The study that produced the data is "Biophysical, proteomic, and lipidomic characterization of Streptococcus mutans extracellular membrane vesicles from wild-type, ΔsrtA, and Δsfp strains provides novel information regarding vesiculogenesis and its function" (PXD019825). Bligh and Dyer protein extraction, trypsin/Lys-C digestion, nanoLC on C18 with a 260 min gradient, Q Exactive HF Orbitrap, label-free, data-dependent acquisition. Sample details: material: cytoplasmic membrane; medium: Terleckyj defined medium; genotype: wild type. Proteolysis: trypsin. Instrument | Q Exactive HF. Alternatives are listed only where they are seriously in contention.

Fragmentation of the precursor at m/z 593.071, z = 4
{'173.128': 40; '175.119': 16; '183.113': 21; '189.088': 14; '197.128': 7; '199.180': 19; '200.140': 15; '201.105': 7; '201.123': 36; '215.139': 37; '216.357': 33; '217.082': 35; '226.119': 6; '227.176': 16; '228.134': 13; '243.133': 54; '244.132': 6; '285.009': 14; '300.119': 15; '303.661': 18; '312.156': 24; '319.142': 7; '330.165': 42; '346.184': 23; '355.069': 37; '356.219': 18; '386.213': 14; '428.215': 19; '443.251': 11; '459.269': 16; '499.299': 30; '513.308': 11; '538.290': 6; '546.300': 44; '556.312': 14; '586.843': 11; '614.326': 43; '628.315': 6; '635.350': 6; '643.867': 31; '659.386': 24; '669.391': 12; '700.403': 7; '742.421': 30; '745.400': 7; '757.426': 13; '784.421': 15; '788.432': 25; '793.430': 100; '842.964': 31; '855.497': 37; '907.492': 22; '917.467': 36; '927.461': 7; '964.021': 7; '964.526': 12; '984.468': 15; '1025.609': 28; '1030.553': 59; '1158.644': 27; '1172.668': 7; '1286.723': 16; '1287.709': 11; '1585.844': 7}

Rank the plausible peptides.
#1 SKHFQPMNINFGIIKDLGGPR, very high, 99%

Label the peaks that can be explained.
- y1+, 175.119
- internal-LGG, 228.134
- internal-NFG, 319.142
- y4+, 386.213
- y5+, 499.299
- y10++, 513.308
- y11++, 586.843
- y6+, 614.326
- b5+, 628.315
- y12-NH3++, 635.350
- y12++, 643.867
- y13++, 700.403
- y7+, 742.421
- y14++, 757.426
- y8+, 855.497
- y10+, 1025.609
- y11+, 1172.668
- y12+, 1286.723